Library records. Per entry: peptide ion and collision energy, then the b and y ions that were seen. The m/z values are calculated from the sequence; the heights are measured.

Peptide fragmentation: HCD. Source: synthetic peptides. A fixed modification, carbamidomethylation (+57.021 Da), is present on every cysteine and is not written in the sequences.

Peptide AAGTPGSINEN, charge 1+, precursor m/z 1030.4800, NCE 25
301.151: 2 b4
376.146: 2 y3
542.257: 4 b7
655.341: 10 b8
730.337: 100 y7
769.384: 4 b9
831.384: 5 y8
888.406: 6 y9
898.427: 10 b10

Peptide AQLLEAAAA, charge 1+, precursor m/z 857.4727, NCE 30
200.103: 77 b2
313.187: 100 b3
426.271: 19 b4
555.314: 12 b5
626.351: 29 b6
697.388: 19 b7
768.425: 9 b8

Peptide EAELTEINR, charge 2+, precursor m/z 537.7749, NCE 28
175.119: 4 y1
201.087: 14 b2
289.162: 17 y2
316.672: 5 y5^2+
330.130: 18 b3
373.214: 4 y6^2+
402.246: 25 y3
443.214: 2 b4
531.289: 45 y4
544.261: 2 b5
632.336: 100 y5
745.420: 39 y6
874.463: 27 y7
945.500: 2 y8

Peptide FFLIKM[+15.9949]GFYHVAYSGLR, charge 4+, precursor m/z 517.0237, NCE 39
175.119: 24 y1
288.203: 3 y2
295.144: 19 b2
345.224: 9 y3
383.216: 2 y7^2+
408.228: 5 b3
432.257: 21 y4
451.746: 12 y8^2+
515.594: 4 y13^3+
521.312: 2 b4
533.277: 5 y9^2+
553.289: 3 y14^3+
595.320: 38 y5
635.322: 10 y11^2+
666.357: 100 y6
708.840: 9 y12^2+
765.425: 50 y7
772.888: 8 y13^2+
817.415: 2 b13^2+
829.430: 4 y14^2+
902.484: 20 y8
1065.548: 8 y9
1163.596: 2 b9
1212.616: 1 y10
1269.637: 7 y11

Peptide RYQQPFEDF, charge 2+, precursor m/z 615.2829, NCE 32
166.086: 41 y1
281.113: 28 y2
288.648: 9 b4^2+
320.172: 4 b2
337.174: 4 b5^2+
410.156: 2 y3
448.230: 18 b3
557.224: 1 y4
576.289: 100 b4
654.277: 12 y5
673.342: 2 b5
820.410: 26 b6
949.453: 43 b7
1064.480: 38 b8

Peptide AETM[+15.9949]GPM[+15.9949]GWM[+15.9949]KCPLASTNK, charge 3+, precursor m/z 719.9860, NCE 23
201.087: 39 b2
302.135: 14 b3
362.203: 3 y3
365.708: 7 y7^2+
449.170: 14 b4
449.235: 5 y4
506.192: 7 b5
509.771: 5 y9^2+
520.273: 8 y5
583.289: 8 y10^2+
704.839: 19 y12^2+
730.409: 37 y7
750.280: 3 b7
819.843: 2 b14^2+
826.883: 25 y14^2+
855.394: 100 y15^2+
890.440: 7 y8
928.912: 34 y16^2+
979.436: 73 y17^2+

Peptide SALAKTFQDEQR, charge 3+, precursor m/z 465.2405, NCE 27
159.076: 31 b2
175.119: 5 y1
272.160: 5 b3
303.178: 5 y2
343.198: 1 b4
432.220: 9 y3
526.262: 38 y8^2+
547.247: 20 y4
561.781: 64 y9^2+
572.340: 2 b6
610.301: 5 b11^2+
618.323: 100 y10^2+
653.841: 14 y11^2+
675.306: 10 y5
822.374: 16 y6
923.422: 33 y7
1051.517: 4 y8

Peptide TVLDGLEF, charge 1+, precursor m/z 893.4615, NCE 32
166.086: 4 y1
201.123: 100 b2
295.129: 21 y2
314.207: 14 b3
429.234: 17 b4
465.234: 4 y4
486.256: 32 b5
580.261: 5 y5
599.340: 17 b6
693.345: 10 y6
728.383: 6 b7

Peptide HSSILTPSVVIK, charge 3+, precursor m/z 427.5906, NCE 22
147.113: 6 y1
225.098: 4 b2
260.197: 3 y2
269.653: 5 b5^2+
312.130: 3 b3
320.177: 23 b6^2+
321.713: 70 y6^2+
359.265: 3 y3
372.237: 9 y7^2+
425.214: 48 b4
458.334: 3 y4
538.298: 69 b5
545.366: 13 y5
639.346: 13 b6
642.419: 100 y6
743.466: 17 y7

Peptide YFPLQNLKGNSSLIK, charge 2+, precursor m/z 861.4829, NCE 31
147.113: 9 y1
260.197: 8 y2
311.139: 10 b2
373.281: 2 y3
408.192: 4 b3
460.313: 2 y4
521.276: 2 b4
547.345: 2 y5
601.349: 6 y11^2+
657.891: 4 y12^2+
706.417: 100 y13^2+
718.409: 13 y7
779.951: 10 y14^2+
846.504: 11 y8
876.461: 1 b7
959.588: 5 y9
1073.631: 11 y10
1201.690: 6 y11
1314.774: 4 y12
1411.827: 14 y13
1462.769: 1 b13

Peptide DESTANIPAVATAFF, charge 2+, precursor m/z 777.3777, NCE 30
166.086: 53 y1
245.077: 37 b2
313.155: 100 y2
332.109: 10 b3
504.194: 12 b5
618.237: 18 b6
731.321: 84 b7
823.435: 40 y8
899.411: 11 b9
998.479: 15 b10
1069.516: 10 b11
1241.601: 11 b13

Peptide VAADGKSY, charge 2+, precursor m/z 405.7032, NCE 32
171.113: 100 b2
182.081: 6 y1
242.150: 4 b3
269.113: 8 y2
356.169: 1 y7^2+
397.208: 19 y3
454.230: 39 y4
569.257: 33 y5
640.294: 48 y6
711.331: 43 y7

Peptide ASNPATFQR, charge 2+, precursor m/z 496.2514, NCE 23
159.076: 6 b2
175.119: 2 y1
273.119: 13 b3
303.178: 3 y2
360.195: 40 y6^2+
370.172: 3 b4
417.217: 49 y7^2+
441.209: 3 b5
450.246: 8 y3
460.733: 4 y8^2+
542.257: 2 b6
551.294: 13 y4
622.331: 10 y5
719.383: 100 y6
833.426: 9 y7

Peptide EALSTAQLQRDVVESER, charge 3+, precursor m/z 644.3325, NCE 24
175.119: 1 y1
201.087: 15 b2
310.156: 2 y5^2+
314.171: 4 b3
391.194: 3 y3
401.203: 1 b4
495.254: 7 y8^2+
520.236: 8 y4
559.283: 13 y9^2+
607.312: 2 b11^2+
615.826: 17 y10^2+
619.305: 17 y5
679.855: 27 y11^2+
715.373: 51 y12^2+
718.373: 3 y6
765.897: 56 y13^2+
809.413: 100 y14^2+
814.418: 1 b15^2+
833.400: 2 y7
865.955: 38 y15^2+
901.474: 3 y16^2+